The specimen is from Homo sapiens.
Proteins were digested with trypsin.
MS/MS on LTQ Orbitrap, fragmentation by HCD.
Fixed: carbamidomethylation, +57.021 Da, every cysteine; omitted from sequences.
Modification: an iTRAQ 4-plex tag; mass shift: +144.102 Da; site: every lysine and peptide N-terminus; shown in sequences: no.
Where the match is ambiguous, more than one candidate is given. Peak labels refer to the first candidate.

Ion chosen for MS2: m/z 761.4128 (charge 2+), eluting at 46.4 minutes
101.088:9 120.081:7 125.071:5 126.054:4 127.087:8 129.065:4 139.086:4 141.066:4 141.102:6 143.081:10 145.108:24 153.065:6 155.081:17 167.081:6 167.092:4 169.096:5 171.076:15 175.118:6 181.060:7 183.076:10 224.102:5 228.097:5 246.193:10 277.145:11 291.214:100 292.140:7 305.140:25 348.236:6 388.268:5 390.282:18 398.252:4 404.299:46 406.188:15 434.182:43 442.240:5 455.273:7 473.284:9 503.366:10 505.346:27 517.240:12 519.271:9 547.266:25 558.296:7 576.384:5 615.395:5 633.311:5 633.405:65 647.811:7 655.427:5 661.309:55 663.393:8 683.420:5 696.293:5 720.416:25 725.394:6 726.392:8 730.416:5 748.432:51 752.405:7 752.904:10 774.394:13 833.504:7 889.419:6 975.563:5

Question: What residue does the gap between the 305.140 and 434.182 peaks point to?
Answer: Gap: 129.042 | Match: glutamate (E) | Residue mass: 129.043

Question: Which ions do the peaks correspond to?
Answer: 291.214 (y1 +K) | 404.299 (y2 +L) | 505.346 (y3 +T) | 576.384 (y4 +A) | 633.405 (y5 +G) | 748.432 (y6 +N(+0.98)) | 975.563 (y8 +NI) | 305.140 (b1 +C) | 434.182 (b2 +E) | 547.266 (b3 +I) | 661.309 (b4 +N) | 774.394 (b5 +I) | 889.419 (b6 +N(+0.98)) | 615.395 (y5-H2O) | 730.416 (y6-H2O) | 277.145 (a1) | 406.188 (a2) | 519.271 (a3) | 633.311 (a4) | 752.405 (parent-H2O 2+) | 752.904 (parent-NH3 2+) | 129.065 (int(GA)) | 145.108 (whole tag)

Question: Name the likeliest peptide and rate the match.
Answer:
1. CEININ(+0.98)GATLK - very strong